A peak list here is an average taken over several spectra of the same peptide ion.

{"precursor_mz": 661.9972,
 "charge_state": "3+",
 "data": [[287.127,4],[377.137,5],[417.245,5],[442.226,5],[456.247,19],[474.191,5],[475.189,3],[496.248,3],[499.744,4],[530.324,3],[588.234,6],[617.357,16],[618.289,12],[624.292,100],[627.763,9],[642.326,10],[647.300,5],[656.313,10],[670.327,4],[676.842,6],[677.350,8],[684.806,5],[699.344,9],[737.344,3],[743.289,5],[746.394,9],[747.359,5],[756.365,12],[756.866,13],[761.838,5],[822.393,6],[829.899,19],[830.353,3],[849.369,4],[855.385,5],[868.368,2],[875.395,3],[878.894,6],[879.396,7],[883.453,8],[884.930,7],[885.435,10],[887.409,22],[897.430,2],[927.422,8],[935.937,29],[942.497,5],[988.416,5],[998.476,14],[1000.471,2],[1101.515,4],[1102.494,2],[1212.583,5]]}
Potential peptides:
1) IPDFNNATIDHESLLER: secure
Monoisotopic mass: 1982.9698 Da | Backbone bonds with an ion: 13 of 16 | Residues the ladder does not order: T8-I9, L15-R17
Annotated peaks: [(417.245, "y_3+"), (530.324, "y_4+"), (617.357, "y_5+"), (746.394, "y_6+"), (883.453, "y_7+"), (442.226, "y_7++"), (998.476, "y_8+"), (499.744, "y_8++"), (1212.583, "y_10+"), (642.326, "y_11++"), (699.344, "y_12++"), (756.365, "y_13++"), (829.899, "y_14++"), (887.409, "y_15++"), (935.937, "y_16++"), (624.292, "y_16+++"), (1101.515, "b_10+"), (287.127, "y_2-NH3+"), (747.359, "y_13-H2O++"), (878.894, "y_15-NH3++"), (927.422, "y_16-NH3++"), (855.385, "b_8-H2O+"), (656.313, "precursor-NH3+++"), (377.137, "internal-DFN"), (474.191, "internal-PDFN"), (588.234, "internal-PDFNN"), (475.189, "internal-PDFN 13C"), (756.866, "y_13++ 13C"), (879.396, "y_15-NH3++ 13C")]

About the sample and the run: Sample species: Zea mays. Fragmentation was carried out by CID.